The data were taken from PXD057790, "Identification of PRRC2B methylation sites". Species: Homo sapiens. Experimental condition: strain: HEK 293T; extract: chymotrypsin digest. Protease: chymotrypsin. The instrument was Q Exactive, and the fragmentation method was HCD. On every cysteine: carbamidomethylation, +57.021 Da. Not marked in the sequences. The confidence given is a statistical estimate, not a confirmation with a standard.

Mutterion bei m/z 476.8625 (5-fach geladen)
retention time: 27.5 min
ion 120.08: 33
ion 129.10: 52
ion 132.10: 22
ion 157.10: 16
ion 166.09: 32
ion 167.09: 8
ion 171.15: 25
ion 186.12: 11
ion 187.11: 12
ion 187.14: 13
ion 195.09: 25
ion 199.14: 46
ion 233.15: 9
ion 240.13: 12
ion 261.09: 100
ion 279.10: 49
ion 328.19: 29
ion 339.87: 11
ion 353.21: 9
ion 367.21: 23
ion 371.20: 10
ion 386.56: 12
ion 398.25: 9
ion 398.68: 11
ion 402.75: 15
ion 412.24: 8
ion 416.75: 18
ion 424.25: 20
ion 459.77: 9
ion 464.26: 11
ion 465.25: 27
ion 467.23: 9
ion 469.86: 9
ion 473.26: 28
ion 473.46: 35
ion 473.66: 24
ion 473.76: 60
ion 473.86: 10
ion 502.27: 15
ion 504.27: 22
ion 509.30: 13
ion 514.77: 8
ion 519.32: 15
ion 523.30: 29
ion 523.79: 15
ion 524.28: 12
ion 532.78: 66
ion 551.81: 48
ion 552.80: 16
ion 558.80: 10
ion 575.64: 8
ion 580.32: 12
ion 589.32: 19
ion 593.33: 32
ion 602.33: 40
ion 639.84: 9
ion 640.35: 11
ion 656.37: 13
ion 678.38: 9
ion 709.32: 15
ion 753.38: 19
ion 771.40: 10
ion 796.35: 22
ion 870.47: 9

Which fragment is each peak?
132.10 y(1) +L, 233.15 y(2) +T, 519.32 y(5) +GKT, 656.37 y(6) +H, 771.40 y(7) +D, 870.47 y(8) +V, 504.27 y(9)++ +H, 532.78 y(10)++ +G, 589.32 y(11)++ +I, 639.84 y(12)++ +T, 371.20 b(3) +VRD, 367.21 b(6)++ +KPH, 416.75 b(7)++ +V, 473.76 b(8)++ +N, 523.30 b(9)++ +V, 551.81 b(10)++ +G, 602.33 b(11)++ +T, 575.64 b(16)+++, 640.35 b(18)+++ +HG, 580.32 y(11)-H2O++, 120.08 b(2)-NH3++, 465.25 b(8)-NH3++, 593.33 b(11)-H2O++, 678.38 b(13)-H2O++, 473.26 prec-H2O^5, 473.46 prec-NH3^5, 129.10 internal-VG-CO, 157.10 internal-VG, 167.09 internal-GH-CO, 186.12 internal-GK, 195.09 internal-GH, 473.66 prec-NH3^5 isotope, 473.86 prec-NH3^5 2nd isotope

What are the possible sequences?
VRDKPHVNVGTIGHVDHGKTTL
Confidence in the match: high